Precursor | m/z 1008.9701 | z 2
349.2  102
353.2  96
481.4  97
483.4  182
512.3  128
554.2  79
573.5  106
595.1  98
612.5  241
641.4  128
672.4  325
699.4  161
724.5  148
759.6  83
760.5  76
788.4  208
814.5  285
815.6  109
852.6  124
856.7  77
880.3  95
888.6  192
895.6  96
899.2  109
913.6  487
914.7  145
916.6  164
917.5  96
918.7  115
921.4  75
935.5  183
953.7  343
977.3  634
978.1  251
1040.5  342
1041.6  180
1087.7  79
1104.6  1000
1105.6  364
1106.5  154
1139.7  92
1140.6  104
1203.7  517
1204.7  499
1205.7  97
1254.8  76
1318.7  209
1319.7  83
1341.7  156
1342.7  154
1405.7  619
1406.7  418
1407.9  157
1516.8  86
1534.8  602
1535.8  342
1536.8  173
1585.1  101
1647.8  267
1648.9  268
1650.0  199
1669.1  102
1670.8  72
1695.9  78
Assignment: IQKLESDVSTQM[Oxidation]EYC[Propionamide]R (75%); else something else (25%)
Observed mass: 2015.926 Da
What each peak is:
349.2 y2
512.3 y3
641.4 y4
788.4 y5
916.6 y6
1104.6 y8
1203.7 y9
1318.7 y10
1405.7 y11
1534.8 y12
1647.8 y13
888.6 y14^2+
483.4 b4
612.5 b5
699.4 b6
814.5 b7
913.6 b8
1087.7 y8-17
1516.8 y12-18
353.2 b3-17
895.6 b8-18
815.6 b7 isotope
914.7 b8 isotope
917.5 y6 isotope
1105.6 y8 isotope
1319.7 y10 isotope
1406.7 y11 isotope
1535.8 y12 isotope
1648.9 y13 isotope

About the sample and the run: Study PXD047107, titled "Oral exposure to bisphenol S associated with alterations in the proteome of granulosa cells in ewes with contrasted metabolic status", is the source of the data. The sample was obtained from Ovis aries. The study examines how chronic oral bisphenol S exposure (0 or 50 µg/kg/day) affects the granulosa cell proteome of ewes on restricted or well-fed diets, in a 2x2 design with 4 pooled biological replicates per group. Sample details: strain: Ile-de-France; material: granulosa cells from preovulatory follicles; fraction: gel band 3. The proteins were cleaved with trypsin. Mass spectrometer: LTQ Orbitrap Velos. Low-resolution MS/MS; allow 0.5 m/z on fragment masses.